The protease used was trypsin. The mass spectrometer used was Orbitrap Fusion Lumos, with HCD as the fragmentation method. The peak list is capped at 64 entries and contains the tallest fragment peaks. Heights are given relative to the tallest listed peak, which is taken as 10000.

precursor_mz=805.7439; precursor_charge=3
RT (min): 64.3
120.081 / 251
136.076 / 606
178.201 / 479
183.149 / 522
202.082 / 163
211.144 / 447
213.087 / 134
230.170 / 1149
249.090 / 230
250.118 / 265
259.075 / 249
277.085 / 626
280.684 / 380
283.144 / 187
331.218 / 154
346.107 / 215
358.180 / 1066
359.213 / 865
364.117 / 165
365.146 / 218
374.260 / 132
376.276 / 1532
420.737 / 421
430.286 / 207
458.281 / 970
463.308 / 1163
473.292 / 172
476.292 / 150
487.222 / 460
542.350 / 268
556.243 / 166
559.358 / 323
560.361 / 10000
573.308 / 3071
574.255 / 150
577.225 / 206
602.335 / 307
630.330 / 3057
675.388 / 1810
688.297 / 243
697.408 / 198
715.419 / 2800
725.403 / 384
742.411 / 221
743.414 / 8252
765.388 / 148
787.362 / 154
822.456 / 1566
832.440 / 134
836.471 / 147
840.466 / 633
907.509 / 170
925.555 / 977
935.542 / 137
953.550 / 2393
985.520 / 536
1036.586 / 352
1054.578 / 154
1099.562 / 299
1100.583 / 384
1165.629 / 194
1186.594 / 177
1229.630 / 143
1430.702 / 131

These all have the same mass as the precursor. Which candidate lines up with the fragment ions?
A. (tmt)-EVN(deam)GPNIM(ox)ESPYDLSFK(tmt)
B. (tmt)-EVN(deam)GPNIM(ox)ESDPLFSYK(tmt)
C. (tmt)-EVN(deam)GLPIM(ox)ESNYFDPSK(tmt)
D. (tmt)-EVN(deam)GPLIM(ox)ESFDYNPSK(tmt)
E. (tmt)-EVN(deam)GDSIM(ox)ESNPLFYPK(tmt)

Choice C, (tmt)-EVN(deam)GLPIM(ox)ESNYFDPSK(tmt).

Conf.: high, 99%
Identified fragments:
| m/z | ion |
|---|---|
| 376.276 | y1 +K(tmt) |
| 463.308 | y2 +S |
| 560.361 | y3 +P |
| 280.684 | y3++ |
| 675.388 | y4 +D |
| 822.456 | y5 +F |
| 985.520 | y6 +Y |
| 1099.562 | y7 +N |
| 1186.594 | y8 +S |
| 359.213 | b1 +(tmt)-E |
| 458.281 | b2 +V |
| 573.308 | b3 +N(deam) |
| 630.330 | b4 +G |
| 743.414 | b5 +L |
| 840.466 | b6 +P |
| 953.550 | b7 +I |
| 1100.583 | b8 +M(ox) |
| 1229.630 | b9 +E |
| 1430.702 | b11 +SN |
| 542.350 | y3-H2O |
| 725.403 | b5-H2O |
| 935.542 | b7-H2O |
| 1036.586 | b8-CH4SO |
| 1165.629 | b9-CH4SO |
| 331.218 | a1 |
| 430.286 | a2 |
| 602.335 | a4 |
| 715.419 | a5 |
| 925.555 | a7 |
| 183.149 | LP-CO internal |
| 202.082 | SN internal |
| 211.144 | LP internal |
| 213.087 | DP internal |
| 249.090 | M(ox)E-CO internal |
| 259.075 | M(ox)E-H2O internal |
| 277.085 | M(ox)E internal |
| 346.107 | M(ox)ES-H2O internal |
| 358.180 | PIM(ox) internal |
| 364.117 | M(ox)ES internal |
| 365.146 | SNY internal |
| 487.222 | PIM(ox)E internal |
| 574.255 | PIM(ox)ES internal |
| 688.297 | PIM(ox)ESN internal |
| 120.081 | F immonium |
| 136.076 | Y immonium |
| 230.170 | cleaved tag |